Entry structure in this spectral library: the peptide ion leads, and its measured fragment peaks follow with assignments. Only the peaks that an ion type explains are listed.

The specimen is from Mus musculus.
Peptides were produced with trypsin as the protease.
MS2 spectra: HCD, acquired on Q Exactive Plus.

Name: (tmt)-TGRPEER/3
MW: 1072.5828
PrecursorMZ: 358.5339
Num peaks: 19
112.087 12 imm R-NH3
158.092 6 y1-NH3
175.119 33 y1
230.170 100 intact tag
265.632 11 y4 2+
272.673 19 b3 2+
304.161 25 y2
331.217 17 b1
356.144 4 int(PEE)
372.192 3 y6 2+
385.720 9 b5 2+
388.239 9 b2
415.193 4 y3-H2O
433.202 8 y3
450.242 3 b6 2+
513.229 4 y4-NH3
527.313 10 b3-NH3
530.256 27 y4
726.349 4 y6-NH3
Assignment confidence: high

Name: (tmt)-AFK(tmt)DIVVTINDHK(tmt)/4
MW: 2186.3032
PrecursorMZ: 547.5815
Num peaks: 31
110.071 40 imm H
120.081 5 imm F
173.128 7 int(VT-CO)
201.123 4 int(VT)
225.097 3 int(DH-CO)
230.169 51 intact tag
253.092 3 int(DH)
257.170 31 y2 2+
301.206 5 b1
305.678 3 y3-H2O 2+
314.683 7 y3 2+
363.192 3 y4-NH3 2+
371.704 9 y4 2+
376.274 57 y1
403.269 6 b3 2+
460.782 100 b4 2+
513.333 41 y2
517.325 64 b5 2+
543.328 13 precursor-NH3 4+
543.578 10 precursor-NH3 4+ isotope
566.859 78 b6 2+
616.392 39 b7 2+
628.359 10 y3
657.911 25 b8-H2O 2+
666.916 21 b8 2+
725.376 3 y4-NH3
742.401 14 y4
837.990 5 b11 2+
855.482 3 y5
956.536 4 y6
1132.706 3 b6
Assignment confidence: high

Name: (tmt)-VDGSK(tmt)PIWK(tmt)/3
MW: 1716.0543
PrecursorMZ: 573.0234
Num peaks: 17
159.091 4 imm W
230.169 100 intact tag
301.243 9 a1
329.238 12 b1
376.274 32 y1
444.264 27 b2
473.291 15 b5 2+
501.287 3 b3
502.320 3 int(GSK(tmt))
562.354 19 y2
565.376 3 y5 2+
578.360 8 b7 2+
588.320 4 b4
637.404 19 y7 2+
675.440 3 y3
694.917 8 y8 2+
772.491 25 y4
Assignment confidence: high

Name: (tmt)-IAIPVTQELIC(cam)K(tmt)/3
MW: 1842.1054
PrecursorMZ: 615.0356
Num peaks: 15
101.071 12 imm Q
102.055 6 imm E
230.169 100 intact tag
315.258 5 a1
343.252 12 b1
359.154 10 int(TQE)
376.274 94 y1
414.289 28 b2
499.377 6 a3
527.373 82 b3
536.304 67 y2
649.387 24 y3
723.492 29 b5
762.471 9 y4
824.538 8 b6
Assignment confidence: fairly high

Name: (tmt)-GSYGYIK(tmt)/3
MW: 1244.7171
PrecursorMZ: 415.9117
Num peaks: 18
136.075 100 imm Y
230.169 47 intact tag
259.196 2 a1
287.190 7 b1
346.228 8 a2
356.212 2 b2-H2O
359.248 3 y1-NH3
374.222 21 b2
376.274 90 y1
489.358 31 y2
509.290 13 a3
519.273 1 b3-H2O
537.285 19 b3
566.311 8 a4
594.306 53 b4
652.421 2 y3
729.373 17 a5
757.369 7 b5
Assignment confidence: high